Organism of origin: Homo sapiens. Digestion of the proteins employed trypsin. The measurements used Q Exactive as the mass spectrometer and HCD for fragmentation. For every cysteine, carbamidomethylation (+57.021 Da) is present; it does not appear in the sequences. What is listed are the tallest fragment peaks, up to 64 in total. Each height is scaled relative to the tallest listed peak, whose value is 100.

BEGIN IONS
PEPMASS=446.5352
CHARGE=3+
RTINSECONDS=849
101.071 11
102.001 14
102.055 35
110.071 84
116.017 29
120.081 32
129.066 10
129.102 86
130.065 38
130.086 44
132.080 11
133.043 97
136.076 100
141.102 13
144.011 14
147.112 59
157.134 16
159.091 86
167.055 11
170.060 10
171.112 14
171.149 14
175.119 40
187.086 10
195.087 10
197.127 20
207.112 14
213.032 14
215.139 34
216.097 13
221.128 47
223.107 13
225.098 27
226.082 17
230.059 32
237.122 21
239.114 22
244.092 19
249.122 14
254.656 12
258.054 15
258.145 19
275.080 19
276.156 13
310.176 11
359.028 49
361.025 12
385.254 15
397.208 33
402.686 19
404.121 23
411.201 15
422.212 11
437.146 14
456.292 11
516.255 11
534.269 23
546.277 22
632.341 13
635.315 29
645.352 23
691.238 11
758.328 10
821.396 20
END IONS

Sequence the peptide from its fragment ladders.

The precursor's neutral mass is 1336.584 Da, given m/z 446.5352 and charge 3+.

y-ion ladder, read starting at the C-terminus, from H2O plus a proton (19.018):
y1 147.112: +128.094 = K
y2 310.176: +163.064 = Y
y3 397.208: +87.032 = S
y4 534.269: +137.061 = H
y5 635.315: +101.046 = T
y6 821.396: +186.081 = W
MH+ minus the last y ion: 516.20 = a stretch that the mass alone does not identify

The b-ion series, read from the N-terminus, with a start of 1.007 (one proton):
b2 275.080: +274.073 = tentatively C(+57.02) + N, order unknown
b3 404.121: +129.041 = E

Joining the ladders at b 404.121 and y 821.396: 113.08 = L/I

These singly charged ions give only part of the sequence: {274.073}ELWTHSYK. Any L could be I.

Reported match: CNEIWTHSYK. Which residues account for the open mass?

274.073: C[+57.0215]N, 274.074 by calculation
Its calculated mass is 1336.587 Da, and the precursor gives 1336.584.

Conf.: high
Matched peaks:
imm(Y) 136.076
a1 133.043
imm(W) 159.091
y1-18 129.102
imm(H) 110.071
y1 147.112
y1-17 130.086
imm(E) 102.055
y3 397.208
y5 635.315
int. HS 225.098
y4 534.269
b3 404.121
int. TH 239.114
y6 821.396
int. NE 244.092
y6-17^2 402.686
b2 275.080
int. NE-18 226.082
b2-17 258.054
y6^2 411.201
int. NE-28 216.097
y4-18 516.255
y2 310.176